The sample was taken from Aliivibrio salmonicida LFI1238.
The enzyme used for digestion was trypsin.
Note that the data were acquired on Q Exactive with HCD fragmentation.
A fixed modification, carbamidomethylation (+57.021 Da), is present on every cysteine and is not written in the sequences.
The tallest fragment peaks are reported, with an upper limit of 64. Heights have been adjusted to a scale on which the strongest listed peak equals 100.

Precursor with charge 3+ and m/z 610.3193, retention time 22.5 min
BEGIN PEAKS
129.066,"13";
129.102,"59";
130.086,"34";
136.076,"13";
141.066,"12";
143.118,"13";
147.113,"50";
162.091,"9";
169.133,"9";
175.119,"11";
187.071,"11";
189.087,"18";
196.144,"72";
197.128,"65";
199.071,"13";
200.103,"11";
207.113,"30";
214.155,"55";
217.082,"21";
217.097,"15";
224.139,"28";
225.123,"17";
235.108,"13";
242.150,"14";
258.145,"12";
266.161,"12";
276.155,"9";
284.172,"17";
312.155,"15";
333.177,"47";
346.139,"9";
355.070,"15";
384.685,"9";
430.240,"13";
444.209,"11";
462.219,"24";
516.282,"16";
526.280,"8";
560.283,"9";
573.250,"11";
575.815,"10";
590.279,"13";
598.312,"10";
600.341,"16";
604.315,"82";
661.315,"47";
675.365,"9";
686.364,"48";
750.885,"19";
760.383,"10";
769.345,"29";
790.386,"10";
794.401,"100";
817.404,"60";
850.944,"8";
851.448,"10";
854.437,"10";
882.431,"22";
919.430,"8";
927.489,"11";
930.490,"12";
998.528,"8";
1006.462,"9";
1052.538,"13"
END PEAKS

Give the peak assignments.
y1 (147.113); y2 (276.155); y3 (333.177); y4 (462.219); y5 (590.279); y6 (661.315); y7 (760.383); y8 (817.404); y9 (930.490); y11^2+ (600.341); y13^2+ (686.364); y14^2+ (750.885); y15^2+ (794.401); y16^2+ (850.944); b2 (242.150); y1-H2O (129.102); y1-NH3 (130.086); y2-H2O (258.145); y4-H2O (444.209); y5-NH3 (573.250); b2-H2O (224.139); b2-NH3 (225.123); b3-NH3 (312.155); b7-NH3 (769.345); b7-H2O^2+ (384.685); b8-NH3 (882.431); b10-NH3 (1052.538); b10-H2O^2+ (526.280); b11-H2O^2+ (575.815); b13-H2O^2+ (675.365); a2 (214.155); precursor-H2O^3+ (604.315); internal EG (187.071); internal SE-CO (189.087); internal SE-H2O (199.071); internal AQ (200.103); internal SE (217.082); y16^2+ M+1 (851.448)

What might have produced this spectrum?
QLSEGDRIIGVAQEGEK - 99%

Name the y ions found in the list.
y1, y2, y3, y4, y5, y6, y7, y8, y9, y11, y13, y14, y15 and y16.

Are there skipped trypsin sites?
Missed sites: 1, after R7.

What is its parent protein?
Tail-specific protease (prc, B6ELC6), residues 280 to 296.